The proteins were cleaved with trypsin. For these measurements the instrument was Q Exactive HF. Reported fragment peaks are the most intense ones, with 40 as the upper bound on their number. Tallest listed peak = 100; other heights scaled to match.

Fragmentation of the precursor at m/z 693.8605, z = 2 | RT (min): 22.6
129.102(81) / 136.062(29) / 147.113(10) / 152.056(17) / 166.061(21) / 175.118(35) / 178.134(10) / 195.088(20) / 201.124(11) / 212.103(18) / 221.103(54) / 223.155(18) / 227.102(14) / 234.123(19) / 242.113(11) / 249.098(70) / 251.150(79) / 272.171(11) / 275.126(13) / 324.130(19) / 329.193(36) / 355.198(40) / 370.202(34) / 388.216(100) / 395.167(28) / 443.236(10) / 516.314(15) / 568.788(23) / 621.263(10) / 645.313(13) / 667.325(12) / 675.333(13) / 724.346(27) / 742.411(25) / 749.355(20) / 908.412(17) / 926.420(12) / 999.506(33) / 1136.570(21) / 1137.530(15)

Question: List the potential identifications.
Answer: LHHGEAPEKPGSK, 99%

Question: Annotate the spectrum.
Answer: 129.102: y1-H2O, 147.113: y1, 223.155: a2, 242.113: int. PGS, 251.150: b2, 324.130: int. HGE, 355.198: int. PEK, 370.202: b3-H2O, 395.167: int. HGEA, 516.314: y5, 568.788: y11^2, 645.313: b6, 724.346: b7-H2O, 742.411: y7, 999.506: b9, 1136.570: y11

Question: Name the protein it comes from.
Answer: Cucumopine synthase C-terminal helical bundle domain-containing protein (ALT_6591, A0AAN4PLY5, Aspergillus lentulus), residues 199 to 211.

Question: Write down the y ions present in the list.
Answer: y1, y5, y7 and y11.